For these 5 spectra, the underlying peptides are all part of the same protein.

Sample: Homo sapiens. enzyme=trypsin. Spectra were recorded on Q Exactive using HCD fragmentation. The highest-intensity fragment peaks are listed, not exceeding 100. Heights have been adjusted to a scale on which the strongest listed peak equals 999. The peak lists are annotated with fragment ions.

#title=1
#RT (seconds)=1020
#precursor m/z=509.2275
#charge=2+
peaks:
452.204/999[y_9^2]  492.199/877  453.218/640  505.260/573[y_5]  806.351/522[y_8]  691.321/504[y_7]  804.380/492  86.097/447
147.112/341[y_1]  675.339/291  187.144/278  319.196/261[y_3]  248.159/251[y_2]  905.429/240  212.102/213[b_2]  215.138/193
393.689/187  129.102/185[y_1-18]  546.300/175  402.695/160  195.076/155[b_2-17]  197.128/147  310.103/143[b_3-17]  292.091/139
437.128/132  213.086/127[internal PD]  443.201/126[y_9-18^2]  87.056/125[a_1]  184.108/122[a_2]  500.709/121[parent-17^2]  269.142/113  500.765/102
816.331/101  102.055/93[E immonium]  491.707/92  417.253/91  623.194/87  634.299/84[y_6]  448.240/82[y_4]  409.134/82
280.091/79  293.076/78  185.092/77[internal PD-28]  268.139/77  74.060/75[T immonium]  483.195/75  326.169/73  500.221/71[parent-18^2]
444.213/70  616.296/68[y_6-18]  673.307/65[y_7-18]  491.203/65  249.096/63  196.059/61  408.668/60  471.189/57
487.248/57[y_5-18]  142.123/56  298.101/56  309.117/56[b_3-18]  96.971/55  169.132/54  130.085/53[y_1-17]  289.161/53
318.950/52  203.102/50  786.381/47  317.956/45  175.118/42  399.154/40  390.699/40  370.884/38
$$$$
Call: NPDGEGEATK [0.99]

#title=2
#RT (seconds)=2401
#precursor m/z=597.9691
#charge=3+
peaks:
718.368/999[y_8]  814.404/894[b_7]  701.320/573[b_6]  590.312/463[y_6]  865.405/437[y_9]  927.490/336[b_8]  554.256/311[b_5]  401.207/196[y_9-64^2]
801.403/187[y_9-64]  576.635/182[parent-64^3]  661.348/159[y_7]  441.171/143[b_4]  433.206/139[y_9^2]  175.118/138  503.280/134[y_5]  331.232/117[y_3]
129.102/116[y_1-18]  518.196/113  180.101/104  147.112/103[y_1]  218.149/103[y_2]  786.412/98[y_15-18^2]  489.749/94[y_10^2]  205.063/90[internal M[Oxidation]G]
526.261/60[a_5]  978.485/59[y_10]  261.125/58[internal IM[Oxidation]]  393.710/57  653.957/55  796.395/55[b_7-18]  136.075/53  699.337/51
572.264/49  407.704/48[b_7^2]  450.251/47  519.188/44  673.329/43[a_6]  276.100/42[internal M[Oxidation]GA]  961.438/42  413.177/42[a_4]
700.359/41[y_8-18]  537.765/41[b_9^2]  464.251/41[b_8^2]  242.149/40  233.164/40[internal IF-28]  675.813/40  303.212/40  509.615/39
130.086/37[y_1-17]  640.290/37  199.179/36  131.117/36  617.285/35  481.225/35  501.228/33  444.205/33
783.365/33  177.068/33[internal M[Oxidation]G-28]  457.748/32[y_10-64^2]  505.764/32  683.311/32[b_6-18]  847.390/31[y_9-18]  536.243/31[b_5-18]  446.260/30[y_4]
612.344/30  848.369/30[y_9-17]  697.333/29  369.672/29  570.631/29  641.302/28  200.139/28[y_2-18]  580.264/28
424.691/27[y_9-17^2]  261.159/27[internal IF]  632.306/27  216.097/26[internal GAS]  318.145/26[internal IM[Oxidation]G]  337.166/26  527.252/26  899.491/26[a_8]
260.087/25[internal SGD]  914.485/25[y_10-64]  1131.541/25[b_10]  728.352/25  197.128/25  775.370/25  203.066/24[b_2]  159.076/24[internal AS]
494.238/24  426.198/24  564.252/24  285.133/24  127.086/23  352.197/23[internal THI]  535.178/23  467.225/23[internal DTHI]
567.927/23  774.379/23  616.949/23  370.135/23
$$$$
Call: SDTHIFIIM[Oxidation]GASGDLAK [0.99]

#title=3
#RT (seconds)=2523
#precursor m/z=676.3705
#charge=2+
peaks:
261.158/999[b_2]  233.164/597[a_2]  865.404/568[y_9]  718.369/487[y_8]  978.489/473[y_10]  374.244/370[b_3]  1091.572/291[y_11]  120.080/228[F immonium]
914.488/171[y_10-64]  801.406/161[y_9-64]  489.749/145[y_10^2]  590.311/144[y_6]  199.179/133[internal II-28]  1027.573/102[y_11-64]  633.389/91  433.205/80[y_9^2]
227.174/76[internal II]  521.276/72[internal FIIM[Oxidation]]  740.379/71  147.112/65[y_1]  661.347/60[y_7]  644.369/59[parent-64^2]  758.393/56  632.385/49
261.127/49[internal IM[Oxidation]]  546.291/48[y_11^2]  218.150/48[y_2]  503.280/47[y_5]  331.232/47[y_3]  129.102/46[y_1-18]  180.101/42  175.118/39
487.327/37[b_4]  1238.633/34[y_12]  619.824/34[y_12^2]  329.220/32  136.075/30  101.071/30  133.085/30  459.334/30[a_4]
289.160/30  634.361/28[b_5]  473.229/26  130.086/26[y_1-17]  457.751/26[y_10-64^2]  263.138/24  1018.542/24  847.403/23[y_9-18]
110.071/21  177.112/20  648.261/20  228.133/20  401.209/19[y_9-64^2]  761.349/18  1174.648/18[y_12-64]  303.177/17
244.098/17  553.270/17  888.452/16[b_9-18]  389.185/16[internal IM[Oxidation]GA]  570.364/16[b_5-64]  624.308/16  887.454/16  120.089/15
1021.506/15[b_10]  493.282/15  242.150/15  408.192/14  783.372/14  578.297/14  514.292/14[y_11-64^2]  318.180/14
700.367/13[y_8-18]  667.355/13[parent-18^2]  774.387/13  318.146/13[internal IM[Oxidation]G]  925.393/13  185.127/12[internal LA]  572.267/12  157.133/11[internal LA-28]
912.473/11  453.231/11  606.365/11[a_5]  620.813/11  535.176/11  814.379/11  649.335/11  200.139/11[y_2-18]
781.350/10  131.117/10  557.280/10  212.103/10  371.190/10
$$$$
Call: IFIIM[Oxidation]GASGDLAK [0.99]

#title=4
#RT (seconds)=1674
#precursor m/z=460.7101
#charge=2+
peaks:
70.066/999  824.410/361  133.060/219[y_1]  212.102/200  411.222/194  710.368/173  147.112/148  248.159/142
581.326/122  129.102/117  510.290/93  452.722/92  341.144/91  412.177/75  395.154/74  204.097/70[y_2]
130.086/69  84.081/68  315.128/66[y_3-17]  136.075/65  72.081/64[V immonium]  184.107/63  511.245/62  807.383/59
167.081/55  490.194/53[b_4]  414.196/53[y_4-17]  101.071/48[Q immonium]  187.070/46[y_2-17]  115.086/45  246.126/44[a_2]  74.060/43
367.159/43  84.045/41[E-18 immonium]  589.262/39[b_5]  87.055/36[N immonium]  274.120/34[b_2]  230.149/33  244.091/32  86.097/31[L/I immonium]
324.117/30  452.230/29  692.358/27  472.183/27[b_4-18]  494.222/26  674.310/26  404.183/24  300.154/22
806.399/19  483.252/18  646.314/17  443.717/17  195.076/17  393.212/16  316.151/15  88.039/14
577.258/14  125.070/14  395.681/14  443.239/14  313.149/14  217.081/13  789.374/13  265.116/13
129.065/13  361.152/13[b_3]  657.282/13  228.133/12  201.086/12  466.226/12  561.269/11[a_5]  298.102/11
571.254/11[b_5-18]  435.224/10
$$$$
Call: C[Carbamidomethyl]ISEVQAN [0.99]

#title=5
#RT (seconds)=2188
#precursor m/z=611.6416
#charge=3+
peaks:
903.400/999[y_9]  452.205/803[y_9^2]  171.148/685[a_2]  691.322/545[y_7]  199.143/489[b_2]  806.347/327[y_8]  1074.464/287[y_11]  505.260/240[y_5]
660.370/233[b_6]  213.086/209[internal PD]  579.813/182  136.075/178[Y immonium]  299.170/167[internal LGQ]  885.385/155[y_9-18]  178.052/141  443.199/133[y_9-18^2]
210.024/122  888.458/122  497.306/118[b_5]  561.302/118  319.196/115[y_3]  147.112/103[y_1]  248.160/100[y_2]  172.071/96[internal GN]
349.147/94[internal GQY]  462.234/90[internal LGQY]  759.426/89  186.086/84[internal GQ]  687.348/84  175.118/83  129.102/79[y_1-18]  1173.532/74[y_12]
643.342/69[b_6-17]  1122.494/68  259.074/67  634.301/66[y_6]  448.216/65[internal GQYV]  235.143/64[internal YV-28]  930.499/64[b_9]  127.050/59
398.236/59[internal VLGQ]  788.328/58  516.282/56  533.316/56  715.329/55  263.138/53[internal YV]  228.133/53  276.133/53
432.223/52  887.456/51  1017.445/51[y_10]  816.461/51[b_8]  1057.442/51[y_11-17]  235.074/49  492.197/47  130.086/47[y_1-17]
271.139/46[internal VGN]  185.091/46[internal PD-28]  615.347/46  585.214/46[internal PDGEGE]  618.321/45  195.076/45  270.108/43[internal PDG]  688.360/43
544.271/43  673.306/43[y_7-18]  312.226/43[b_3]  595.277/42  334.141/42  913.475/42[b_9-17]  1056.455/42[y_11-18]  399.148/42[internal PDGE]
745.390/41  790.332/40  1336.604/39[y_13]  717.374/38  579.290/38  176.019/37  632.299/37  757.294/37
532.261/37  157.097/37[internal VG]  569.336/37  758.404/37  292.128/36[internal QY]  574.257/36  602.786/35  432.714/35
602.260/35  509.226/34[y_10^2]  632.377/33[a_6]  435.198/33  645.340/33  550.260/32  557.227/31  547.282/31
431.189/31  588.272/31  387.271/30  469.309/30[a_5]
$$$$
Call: VVLGQYVGNPDGEGEATK [0.99]

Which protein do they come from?
Glucose-6-phosphate 1-dehydrogenase (G6PD, P11413).

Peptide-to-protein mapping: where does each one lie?
SDTHIFIIMGASGDLAK (29-45), IFIIMGASGDLAK (33-45), CISEVQAN (294-301), VVLGQYVGNPDGEGEATK (303-320), NPDGEGEATK (311-320).

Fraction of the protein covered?
The protein has 515 residues and they cover 43 of them (8%).